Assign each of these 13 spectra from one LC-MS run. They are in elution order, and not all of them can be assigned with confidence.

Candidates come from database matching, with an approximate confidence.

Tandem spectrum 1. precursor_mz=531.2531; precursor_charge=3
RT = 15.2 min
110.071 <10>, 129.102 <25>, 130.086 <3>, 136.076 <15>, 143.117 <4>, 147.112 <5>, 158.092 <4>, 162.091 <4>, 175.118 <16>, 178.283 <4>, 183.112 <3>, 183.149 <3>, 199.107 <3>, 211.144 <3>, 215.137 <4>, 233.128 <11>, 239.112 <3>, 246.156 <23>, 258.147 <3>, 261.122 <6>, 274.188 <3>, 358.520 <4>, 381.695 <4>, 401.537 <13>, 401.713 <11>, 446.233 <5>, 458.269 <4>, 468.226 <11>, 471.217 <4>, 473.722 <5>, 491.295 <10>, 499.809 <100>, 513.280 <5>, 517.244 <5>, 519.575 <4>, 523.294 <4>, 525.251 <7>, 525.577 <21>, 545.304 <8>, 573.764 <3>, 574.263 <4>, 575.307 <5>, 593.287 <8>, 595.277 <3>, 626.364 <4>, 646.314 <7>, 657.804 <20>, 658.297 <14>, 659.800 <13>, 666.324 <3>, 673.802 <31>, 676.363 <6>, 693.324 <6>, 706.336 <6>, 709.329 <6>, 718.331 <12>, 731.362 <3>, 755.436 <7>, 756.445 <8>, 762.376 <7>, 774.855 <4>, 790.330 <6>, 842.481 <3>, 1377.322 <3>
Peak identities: 175.12 = y1 +R, 246.16 = y2 +A, 446.23 = y4 +AE, 646.31 = y6 +AE, 401.71 = y7^2 +R, 666.32 = y11^2, 468.23 = y12^3 +A, 261.12 = b2 +[+26.0157]-YA, 790.33 = b6, 473.72 = b7^2 +R, 573.76 = b9^2 +AE, 673.80 = b11^2 +AE, 709.33 = b12^2 +A, 158.09 = y1-NH3, 593.29 = y10-NH3^2, 657.80 = y11-NH3^2, 693.32 = y12-NH3^2, 162.09 = a1, 233.13 = a2, 525.25 = precursor-H2O^3, 525.58 = precursor-NH3^3, 136.08 = Y immonium, 574.26 = b9^2 M+1
Possible identities:
  [+26.0157]-YAEERDRAEAEAR - 0.85
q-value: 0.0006
Stretches of unproven order: E3-D6, A8-E9, A10-E11

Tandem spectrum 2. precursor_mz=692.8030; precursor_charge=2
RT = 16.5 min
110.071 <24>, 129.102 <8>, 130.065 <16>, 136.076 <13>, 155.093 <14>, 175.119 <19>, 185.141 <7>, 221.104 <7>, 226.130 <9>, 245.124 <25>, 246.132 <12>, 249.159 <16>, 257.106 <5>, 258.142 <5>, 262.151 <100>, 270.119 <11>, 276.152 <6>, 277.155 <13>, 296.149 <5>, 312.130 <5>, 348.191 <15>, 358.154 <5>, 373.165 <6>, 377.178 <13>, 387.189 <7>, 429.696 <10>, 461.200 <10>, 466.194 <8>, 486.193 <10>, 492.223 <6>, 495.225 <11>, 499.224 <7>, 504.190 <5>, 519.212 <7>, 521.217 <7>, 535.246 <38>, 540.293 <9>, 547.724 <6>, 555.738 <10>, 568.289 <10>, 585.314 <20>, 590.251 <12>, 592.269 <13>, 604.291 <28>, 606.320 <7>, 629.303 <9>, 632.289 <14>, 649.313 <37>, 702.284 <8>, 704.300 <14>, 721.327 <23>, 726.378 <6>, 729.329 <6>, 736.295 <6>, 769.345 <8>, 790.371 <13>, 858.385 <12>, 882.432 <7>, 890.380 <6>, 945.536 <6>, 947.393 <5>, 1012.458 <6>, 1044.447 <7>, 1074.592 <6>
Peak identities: 175.12 = y1 +R, 262.15 = y2 +S, 377.18 = y3 +D, 535.25 = y5 +GT, 890.38 = y7 +HW[+31.9898], 519.21 = y8^2 +M[+15.9949], 277.16 = b2 +IY, 348.19 = b3 +A, 495.23 = b4 +M[+15.9949], 632.29 = b5 +H, 245.12 = y2-NH3, 461.20 = y4-NH3, 736.30 = y6-NH3, 1044.45 = y9-CH4SO, 568.29 = b5-CH4SO, 249.16 = a2, 604.29 = a5, 110.07 = H immonium, 136.08 = Y immonium
Possible identities:
  IYAM[+15.9949]HW[+31.9898]GTDSR - 0.65

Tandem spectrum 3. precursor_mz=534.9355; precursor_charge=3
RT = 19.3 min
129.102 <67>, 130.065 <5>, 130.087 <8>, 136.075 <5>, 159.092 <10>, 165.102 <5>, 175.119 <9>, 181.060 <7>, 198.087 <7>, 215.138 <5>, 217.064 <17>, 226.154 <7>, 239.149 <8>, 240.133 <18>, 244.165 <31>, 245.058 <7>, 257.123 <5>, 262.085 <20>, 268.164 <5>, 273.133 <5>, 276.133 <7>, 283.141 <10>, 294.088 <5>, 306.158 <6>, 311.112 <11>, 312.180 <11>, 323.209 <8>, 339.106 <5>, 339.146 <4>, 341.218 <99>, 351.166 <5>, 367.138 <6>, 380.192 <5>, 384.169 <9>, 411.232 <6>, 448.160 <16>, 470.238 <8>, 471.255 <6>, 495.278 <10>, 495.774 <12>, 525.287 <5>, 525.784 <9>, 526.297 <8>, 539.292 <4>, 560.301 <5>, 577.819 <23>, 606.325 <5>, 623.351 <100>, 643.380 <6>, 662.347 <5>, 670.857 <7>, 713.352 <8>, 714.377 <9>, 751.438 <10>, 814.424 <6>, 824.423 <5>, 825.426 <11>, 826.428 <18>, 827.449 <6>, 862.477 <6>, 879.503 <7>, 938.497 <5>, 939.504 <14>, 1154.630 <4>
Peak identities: 244.17 = y2 +PK, 341.22 = y3 +P, 526.30 = y5 +GQ, 623.35 = y6 +P, 312.18 = y6^2, 751.44 = y7 +K, 879.50 = y8 +Q, 1154.63 = y10 +FQ, 577.82 = y10^2, 670.86 = y11^2 +W, 262.09 = b2 +M[+15.9949]N, 448.16 = b3 +W, 129.10 = y1-H2O, 130.09 = y1-NH3, 226.15 = y2-H2O, 323.21 = y3-H2O, 606.33 = y6-NH3, 862.48 = y8-NH3, 495.77 = y9-NH3^2, 662.35 = y11-NH3^2, 198.09 = b2-CH4SO, 245.06 = b2-NH3, 384.17 = b3-CH4SO, 257.12 = internal QQ, 276.13 = internal FQ, 283.14 = internal PGQ, 380.19 = internal PGQP, 411.23 = internal QKPG, 159.09 = W immonium
Possible identities:
  M[+15.9949]NWFQQKPGQPPK isolated at M+1 - 0.99
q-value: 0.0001
Stretches of unproven order: M1-N2, F4-Q5, G9-Q10, P12-K13

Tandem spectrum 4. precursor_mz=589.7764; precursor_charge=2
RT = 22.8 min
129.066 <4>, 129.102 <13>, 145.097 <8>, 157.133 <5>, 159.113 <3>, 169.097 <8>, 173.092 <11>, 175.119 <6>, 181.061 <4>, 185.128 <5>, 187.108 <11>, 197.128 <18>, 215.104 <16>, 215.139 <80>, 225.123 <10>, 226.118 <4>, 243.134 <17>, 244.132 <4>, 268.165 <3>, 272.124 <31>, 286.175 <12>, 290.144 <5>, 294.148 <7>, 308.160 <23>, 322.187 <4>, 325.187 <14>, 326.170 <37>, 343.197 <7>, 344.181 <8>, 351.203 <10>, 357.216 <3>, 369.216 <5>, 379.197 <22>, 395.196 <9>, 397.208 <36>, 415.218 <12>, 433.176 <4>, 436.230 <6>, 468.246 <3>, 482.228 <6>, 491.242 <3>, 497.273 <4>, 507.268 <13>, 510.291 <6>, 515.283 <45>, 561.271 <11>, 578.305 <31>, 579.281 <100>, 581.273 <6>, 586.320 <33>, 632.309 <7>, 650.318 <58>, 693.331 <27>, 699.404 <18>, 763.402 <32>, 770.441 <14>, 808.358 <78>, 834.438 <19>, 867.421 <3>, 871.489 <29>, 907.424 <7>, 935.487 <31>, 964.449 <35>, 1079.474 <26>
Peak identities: 175.12 = y1 +R, 322.19 = y2 +F, 436.23 = y3 +N, 507.27 = y4 +A, 578.31 = y5 +A, 693.33 = y6 +D, 808.36 = y7 +D, 907.42 = y8 +V, 964.45 = y9 +G, 1079.47 = y10 +N[+0.9840], 215.10 = b2 +VN[+0.9840], 272.12 = b3 +G, 187.11 = a2, 244.13 = a3
Possible identities:
  VN[+0.9840]GVDDAANFR - 0.99
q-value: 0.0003
Stretches of unproven order: none

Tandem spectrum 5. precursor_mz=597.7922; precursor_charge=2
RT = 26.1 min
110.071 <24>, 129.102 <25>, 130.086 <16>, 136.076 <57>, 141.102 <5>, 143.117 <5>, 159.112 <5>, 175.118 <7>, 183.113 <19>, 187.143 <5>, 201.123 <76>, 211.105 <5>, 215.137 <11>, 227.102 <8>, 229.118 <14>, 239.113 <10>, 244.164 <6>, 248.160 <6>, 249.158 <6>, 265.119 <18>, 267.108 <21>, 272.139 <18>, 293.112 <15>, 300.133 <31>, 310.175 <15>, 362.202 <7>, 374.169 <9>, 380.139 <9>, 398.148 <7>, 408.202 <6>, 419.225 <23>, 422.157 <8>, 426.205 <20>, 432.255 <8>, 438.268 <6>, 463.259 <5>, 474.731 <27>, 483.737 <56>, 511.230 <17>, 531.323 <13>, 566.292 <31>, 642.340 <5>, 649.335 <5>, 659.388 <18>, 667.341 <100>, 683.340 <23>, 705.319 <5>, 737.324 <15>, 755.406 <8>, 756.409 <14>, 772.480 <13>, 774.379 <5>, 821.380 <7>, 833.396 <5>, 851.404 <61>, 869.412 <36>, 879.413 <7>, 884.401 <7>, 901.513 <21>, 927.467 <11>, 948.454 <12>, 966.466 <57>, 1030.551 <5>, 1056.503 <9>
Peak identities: 248.16 = y2 +TK, 362.20 = y4 +GG, 419.23 = y5 +G, 566.29 = y6 +F, 667.34 = y7 +T, 869.41 = y8 +W[+15.9949], 966.47 = y9 +P, 483.74 = y9^2, 229.12 = b2 +EV, 129.10 = y1-H2O, 130.09 = y1-NH3, 649.34 = y7-H2O, 851.40 = y8-H2O, 426.21 = y8-H2O^2, 948.45 = y9-H2O, 474.73 = y9-H2O^2, 211.11 = b2-H2O, 201.12 = a2, 272.14 = internal PW[+15.9949]-CO, 300.13 = internal PW[+15.9949]
Possible identities:
  EVPW[+15.9949]TFGGGTK - 0.75

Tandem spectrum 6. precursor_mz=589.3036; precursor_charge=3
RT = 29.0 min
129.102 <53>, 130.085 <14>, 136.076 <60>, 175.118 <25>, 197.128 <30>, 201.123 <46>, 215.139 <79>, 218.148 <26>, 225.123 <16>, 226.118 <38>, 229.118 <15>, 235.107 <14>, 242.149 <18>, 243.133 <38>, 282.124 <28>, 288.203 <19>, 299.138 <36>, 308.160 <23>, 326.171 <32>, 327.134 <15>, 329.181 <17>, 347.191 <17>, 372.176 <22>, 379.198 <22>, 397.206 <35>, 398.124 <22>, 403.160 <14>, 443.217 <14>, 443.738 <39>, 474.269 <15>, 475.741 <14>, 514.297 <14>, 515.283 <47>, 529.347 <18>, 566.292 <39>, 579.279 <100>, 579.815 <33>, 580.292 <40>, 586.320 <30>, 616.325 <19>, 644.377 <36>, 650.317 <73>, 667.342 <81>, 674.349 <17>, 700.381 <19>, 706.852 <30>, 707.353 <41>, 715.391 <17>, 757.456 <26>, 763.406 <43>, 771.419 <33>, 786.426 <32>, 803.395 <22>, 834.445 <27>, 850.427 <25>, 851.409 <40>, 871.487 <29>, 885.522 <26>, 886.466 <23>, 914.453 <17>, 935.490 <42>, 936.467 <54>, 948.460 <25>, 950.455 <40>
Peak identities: 175.12 = y1 +R, 514.30 = y4 +EIP, 700.38 = y5 +W, 771.42 = y6 +A, 706.85 = y11^2, 226.12 = b2 +PQ, 707.35 = y11^2 M+1
Possible identities:
  PQKPWDKDAWEIPR - 0.80

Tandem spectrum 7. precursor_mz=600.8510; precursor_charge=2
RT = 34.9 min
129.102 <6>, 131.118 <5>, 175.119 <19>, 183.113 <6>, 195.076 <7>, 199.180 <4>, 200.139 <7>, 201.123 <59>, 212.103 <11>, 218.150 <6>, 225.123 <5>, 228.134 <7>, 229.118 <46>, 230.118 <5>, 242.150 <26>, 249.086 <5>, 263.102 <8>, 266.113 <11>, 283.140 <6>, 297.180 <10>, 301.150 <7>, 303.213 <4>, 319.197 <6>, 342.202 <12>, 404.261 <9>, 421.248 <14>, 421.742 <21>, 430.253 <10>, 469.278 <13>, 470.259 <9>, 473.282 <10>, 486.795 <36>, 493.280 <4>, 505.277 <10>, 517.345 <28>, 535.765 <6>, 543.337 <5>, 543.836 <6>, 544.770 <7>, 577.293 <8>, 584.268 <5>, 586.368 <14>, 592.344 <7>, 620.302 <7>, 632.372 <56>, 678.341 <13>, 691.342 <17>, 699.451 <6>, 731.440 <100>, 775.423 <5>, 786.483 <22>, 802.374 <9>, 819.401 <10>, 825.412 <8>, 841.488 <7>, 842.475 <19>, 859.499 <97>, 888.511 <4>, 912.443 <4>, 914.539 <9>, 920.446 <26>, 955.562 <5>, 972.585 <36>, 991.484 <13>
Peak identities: 175.12 = y1 +R, 303.21 = y2 +K, 404.26 = y3 +T, 517.35 = y4 +L, 632.37 = y5 +D, 731.44 = y6 +V, 859.50 = y7 +Q, 430.25 = y7^2, 972.59 = y8 +L, 486.80 = y8^2, 543.34 = y9^2 +L, 229.12 = b2 +N[+0.9840]L, 342.20 = b3 +L, 470.26 = b4 +Q, 841.49 = y7-H2O, 842.48 = y7-NH3, 421.25 = y7-H2O^2, 421.74 = y7-NH3^2, 955.56 = y8-NH3, 505.28 = b9-NH3^2, 201.12 = a2, 200.14 = internal QV-CO, 228.13 = internal QV, 242.15 = internal LQ, 543.84 = y9^2 M+1
Possible identities:
  N[+0.9840]LLQVDLTKR - 0.98
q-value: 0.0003
Stretches of unproven order: none

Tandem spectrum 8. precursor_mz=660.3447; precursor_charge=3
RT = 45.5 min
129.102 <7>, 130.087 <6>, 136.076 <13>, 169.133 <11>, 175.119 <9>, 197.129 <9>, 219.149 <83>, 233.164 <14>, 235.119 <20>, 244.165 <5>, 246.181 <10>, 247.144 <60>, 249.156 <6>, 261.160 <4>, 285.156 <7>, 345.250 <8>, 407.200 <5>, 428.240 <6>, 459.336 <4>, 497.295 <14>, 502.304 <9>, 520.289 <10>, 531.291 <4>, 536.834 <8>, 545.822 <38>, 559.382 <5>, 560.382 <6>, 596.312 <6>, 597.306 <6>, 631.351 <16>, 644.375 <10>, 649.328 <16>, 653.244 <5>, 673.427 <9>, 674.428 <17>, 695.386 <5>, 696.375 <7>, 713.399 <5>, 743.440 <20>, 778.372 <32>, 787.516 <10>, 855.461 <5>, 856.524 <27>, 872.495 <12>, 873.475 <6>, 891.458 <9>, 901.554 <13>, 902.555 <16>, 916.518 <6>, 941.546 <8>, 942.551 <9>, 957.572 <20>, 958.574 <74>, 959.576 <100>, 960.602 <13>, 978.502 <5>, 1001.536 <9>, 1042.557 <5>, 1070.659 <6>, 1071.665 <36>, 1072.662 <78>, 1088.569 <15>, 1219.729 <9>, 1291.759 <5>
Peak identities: 175.12 = y1 +R, 502.30 = y4 +QAK, 631.35 = y5 +E, 872.50 = y7 +QL, 1001.54 = y8 +E, 1088.57 = y9 +S, 235.12 = b2 +[+26.0157]-HA, 407.20 = b4 +TA, 520.29 = b5 +L, 649.33 = b6 +E, 778.37 = b7 +E, 891.46 = b8 +L, 855.46 = y7-NH3, 428.24 = y7-NH3^2
Possible identities:
  [+26.0157]-HATALEELSEQLEQAKR - 0.30

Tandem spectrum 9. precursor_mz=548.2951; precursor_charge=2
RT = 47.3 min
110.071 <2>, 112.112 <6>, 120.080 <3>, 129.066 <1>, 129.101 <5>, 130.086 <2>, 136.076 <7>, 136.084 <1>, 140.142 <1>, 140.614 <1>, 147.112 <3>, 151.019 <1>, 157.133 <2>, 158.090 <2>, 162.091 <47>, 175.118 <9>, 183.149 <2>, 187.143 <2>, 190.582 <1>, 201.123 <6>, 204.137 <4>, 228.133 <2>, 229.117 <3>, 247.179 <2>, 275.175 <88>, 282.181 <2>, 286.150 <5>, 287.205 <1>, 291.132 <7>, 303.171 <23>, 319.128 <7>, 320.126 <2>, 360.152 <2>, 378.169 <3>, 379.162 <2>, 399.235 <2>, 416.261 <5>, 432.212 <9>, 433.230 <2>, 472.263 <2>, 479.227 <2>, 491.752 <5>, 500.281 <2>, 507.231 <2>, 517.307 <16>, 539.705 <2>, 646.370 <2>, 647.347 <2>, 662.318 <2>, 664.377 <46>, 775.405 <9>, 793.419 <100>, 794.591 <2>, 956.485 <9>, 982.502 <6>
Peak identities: 175.12 = y1 +R, 416.26 = y3 +LQ, 517.31 = y4 +T, 664.38 = y5 +F, 956.49 = y7 +YE, 303.17 = b2 +[+26.0157]-IY, 432.21 = b3 +E, 793.42 = b6 +FTL, 158.09 = y1-NH3, 286.15 = y2-NH3, 399.24 = y3-NH3, 500.28 = y4-NH3, 646.37 = y5-H2O, 647.35 = y5-NH3, 662.32 = b5-H2O, 775.41 = b6-H2O, 112.11 = a1, 275.18 = a2, 120.08 = F immonium, 136.08 = Y immonium
Possible identities:
  [+26.0157]-IYEFTLQR - 0.85
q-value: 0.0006
Stretches of unproven order: none

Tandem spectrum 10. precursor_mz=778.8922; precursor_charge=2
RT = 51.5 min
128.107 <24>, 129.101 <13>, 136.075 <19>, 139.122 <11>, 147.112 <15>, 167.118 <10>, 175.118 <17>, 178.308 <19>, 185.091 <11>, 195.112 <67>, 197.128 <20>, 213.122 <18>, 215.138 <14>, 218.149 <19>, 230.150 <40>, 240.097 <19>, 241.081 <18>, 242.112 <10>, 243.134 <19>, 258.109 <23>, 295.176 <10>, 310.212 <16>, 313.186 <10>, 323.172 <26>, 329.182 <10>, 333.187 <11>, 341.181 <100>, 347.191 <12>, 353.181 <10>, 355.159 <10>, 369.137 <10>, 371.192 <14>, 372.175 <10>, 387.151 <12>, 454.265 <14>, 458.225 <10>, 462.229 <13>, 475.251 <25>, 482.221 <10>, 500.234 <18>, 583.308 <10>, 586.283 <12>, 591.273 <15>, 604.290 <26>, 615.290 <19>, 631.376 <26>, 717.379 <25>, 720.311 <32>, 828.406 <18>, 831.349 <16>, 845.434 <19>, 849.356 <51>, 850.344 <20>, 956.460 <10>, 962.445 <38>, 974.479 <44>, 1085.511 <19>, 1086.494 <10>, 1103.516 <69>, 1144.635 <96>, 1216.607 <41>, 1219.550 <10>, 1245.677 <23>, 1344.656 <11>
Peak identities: 147.11 = y1 +K, 218.15 = y2 +A, 347.19 = y3 +E, 475.25 = y4 +Q, 604.29 = y5 +E, 717.38 = y6 +L, 845.43 = y7 +Q, 974.48 = y8 +E, 1103.52 = y9 +E, 1216.61 = y10 +L, 1344.66 = y11 +Q, 213.12 = b2 +[+42.0106]-IG, 341.18 = b3 +Q, 454.27 = b4 +L, 583.31 = b5 +E, 129.10 = y1-H2O, 329.18 = y3-H2O, 458.23 = y4-NH3, 586.28 = y5-H2O, 828.41 = y7-NH3, 956.46 = y8-H2O, 1085.51 = y9-H2O, 1086.49 = y9-NH3, 195.11 = b2-H2O, 323.17 = b3-H2O, 128.11 = a1, 313.19 = a3, 215.14 = internal LE-CO, 240.10 = internal EQ-H2O, 243.13 = internal LE, 258.11 = internal EQ, 353.18 = internal QLE-H2O, 369.14 = internal EEQ-H2O, 371.19 = internal QLE, 372.18 = internal LEE, 387.15 = internal EEQ, 500.23 = internal QLEE
Possible identities:
  [+42.0106]-IGQLEEQLEQEAK - 0.85
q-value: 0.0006
Stretches of unproven order: I1-G2

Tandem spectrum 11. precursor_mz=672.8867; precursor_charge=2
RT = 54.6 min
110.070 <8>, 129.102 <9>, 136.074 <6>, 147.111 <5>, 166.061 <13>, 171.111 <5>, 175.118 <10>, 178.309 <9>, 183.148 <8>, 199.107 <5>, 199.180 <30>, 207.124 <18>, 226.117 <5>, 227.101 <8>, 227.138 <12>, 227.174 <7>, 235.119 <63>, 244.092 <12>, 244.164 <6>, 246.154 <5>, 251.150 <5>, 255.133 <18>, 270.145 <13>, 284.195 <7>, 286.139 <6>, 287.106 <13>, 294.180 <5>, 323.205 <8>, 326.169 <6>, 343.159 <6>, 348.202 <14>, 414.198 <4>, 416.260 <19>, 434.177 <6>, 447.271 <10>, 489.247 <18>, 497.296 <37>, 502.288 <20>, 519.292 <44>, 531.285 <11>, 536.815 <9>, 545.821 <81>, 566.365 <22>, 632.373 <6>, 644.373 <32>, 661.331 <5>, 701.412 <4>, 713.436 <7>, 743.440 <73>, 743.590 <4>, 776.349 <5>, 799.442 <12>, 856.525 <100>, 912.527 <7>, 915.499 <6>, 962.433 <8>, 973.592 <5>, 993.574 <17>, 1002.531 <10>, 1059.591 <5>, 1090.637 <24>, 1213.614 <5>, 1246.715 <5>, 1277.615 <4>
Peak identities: 175.12 = y1 +R, 416.26 = y3 +QL, 531.29 = y4 +D, 644.37 = y5 +L, 743.44 = y6 +V, 856.53 = y7 +L, 993.57 = y8 +H, 497.30 = y8^2, 1090.64 = y9 +P, 545.82 = y9^2, 255.13 = b2 +[+26.0157]-LD, 489.25 = b4 +PH, 536.82 = y9-H2O^2, 227.14 = a2, 207.12 = internal PH-CO, 235.12 = internal PH, 244.09 = internal DQ, 251.15 = internal HL, 348.20 = internal PHL, 447.27 = internal PHLV, 110.07 = H immonium
Possible identities:
  [+26.0157]-LDPHLVLDQLR - 0.85
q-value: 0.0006
Stretches of unproven order: L1-D2, Q9-L10

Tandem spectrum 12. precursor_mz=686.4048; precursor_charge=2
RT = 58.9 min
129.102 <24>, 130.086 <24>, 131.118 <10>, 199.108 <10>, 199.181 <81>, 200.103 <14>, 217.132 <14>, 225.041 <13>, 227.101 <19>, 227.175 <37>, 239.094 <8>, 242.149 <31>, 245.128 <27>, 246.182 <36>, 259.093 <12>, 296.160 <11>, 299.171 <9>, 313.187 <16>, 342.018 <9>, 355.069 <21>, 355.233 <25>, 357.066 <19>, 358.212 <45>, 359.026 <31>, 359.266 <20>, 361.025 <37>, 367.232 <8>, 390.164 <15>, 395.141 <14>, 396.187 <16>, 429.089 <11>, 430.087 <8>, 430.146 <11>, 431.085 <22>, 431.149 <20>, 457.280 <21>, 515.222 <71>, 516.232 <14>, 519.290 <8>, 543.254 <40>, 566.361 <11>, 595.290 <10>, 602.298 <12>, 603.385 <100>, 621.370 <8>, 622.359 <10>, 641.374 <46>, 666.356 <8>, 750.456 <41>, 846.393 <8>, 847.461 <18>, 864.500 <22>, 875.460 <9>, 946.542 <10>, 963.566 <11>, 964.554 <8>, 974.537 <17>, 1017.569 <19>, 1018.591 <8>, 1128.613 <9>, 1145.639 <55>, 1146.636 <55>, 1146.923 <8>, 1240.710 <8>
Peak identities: -
Possible identities: not identified

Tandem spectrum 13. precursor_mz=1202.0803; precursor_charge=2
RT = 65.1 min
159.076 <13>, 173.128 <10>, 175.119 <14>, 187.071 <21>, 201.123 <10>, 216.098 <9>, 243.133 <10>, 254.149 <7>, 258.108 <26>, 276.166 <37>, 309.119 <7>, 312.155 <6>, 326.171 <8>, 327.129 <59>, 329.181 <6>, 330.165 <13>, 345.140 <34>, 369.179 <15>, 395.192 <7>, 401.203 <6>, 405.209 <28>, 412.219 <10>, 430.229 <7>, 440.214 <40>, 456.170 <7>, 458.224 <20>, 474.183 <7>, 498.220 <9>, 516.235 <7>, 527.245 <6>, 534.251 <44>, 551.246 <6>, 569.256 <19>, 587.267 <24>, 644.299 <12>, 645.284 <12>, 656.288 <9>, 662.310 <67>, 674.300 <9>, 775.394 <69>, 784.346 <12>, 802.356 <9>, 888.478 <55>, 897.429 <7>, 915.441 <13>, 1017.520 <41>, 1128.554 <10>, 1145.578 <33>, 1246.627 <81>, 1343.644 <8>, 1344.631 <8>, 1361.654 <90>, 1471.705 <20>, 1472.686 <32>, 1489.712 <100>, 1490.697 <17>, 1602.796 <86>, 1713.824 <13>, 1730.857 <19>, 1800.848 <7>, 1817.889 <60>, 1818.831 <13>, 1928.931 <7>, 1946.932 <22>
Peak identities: -
Possible identities: not identified

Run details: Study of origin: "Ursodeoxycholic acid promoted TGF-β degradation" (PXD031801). In terms of species, the sample is from Mus musculus. The study asks how ursodeoxycholic acid lowers TGF-β1 protein via the TGR5-cAMP-PKA axis. Immunoprecipitates from HEK293T cells overexpressing TGF-β1, with or without PKA catalytic subunit (PRKACA), were analysed by LC-MS/MS. The aim was to find interacting proteins and Ser/Thr phosphorylation sites of TGF-β1. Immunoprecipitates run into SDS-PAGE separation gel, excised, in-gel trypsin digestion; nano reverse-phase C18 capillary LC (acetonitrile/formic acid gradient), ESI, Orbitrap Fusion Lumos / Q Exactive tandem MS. The sample was digested using trypsin. Acquired on Orbitrap Fusion Lumos with HCD.